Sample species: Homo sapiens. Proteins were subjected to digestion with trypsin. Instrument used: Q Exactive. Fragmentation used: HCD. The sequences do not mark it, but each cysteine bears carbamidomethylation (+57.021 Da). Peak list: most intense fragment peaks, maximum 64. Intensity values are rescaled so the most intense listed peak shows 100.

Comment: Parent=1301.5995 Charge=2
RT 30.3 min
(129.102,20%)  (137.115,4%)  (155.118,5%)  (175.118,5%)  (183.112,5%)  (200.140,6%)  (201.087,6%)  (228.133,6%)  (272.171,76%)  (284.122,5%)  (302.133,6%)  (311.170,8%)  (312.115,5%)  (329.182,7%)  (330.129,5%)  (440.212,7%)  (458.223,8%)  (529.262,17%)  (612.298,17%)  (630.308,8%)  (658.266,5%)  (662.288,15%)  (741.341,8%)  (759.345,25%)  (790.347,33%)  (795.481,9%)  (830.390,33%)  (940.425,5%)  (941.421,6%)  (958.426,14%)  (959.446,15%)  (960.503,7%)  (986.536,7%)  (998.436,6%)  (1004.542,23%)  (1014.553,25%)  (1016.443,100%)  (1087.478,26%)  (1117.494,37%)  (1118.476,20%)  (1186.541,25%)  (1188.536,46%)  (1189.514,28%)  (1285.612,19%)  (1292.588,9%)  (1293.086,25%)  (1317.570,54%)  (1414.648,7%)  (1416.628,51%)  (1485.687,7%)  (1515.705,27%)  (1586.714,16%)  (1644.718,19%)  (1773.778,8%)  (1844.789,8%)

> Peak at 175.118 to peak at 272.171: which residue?
A gap of 97.053 fits proline (P), residue mass 97.053.

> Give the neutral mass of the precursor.
Subtract 1.00728 from the m/z and multiply the result by 2: 2601.184 Da.

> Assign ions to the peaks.
y1 +R 175.12
y2 +P 272.17
y5 +CTE 662.29
y7 +GA 790.35
y9 +PE 1016.44
y10 +T 1117.49
y11 +A 1188.54
y12 +E 1317.57
y13 +V 1416.63
y14 +V 1515.71
b2 +KA 200.14
b3 +E 329.18
b4 +E 458.22
b5 +A 529.26
b6 +T 630.31
b7 +E 759.35
b8 +A 830.39
b10 +QE 1087.48
b11 +V 1186.54
b12 +V 1285.61
b13 +E 1414.65
b14 +A 1485.69
y9-H2O 998.44
b2-NH3 183.11
b3-H2O 311.17
b4-H2O 440.21
b6-H2O 612.30
b7-H2O 741.34
b9-H2O 940.43
b9-NH3 941.42
parent-H2O^2+ 1292.59
parent-NH3^2+ 1293.09
AE internal 201.09
PEG internal 284.12
EAT internal 302.13
AEE-H2O internal 312.12
AEE internal 330.13

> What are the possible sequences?
1. KAEEATEAQEVVEATPEGACTEPR - secure

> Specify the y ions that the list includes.
y1, y2, y5, y7, y9, y10, y11, y12, y13 and y14.

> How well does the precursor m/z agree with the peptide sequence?
Taking 1301.6005 as the calculated m/z, the error equals -0.8 ppm.

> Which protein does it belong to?
Surfeit locus protein 6 (SURF6, O75683), residues 170 to 193.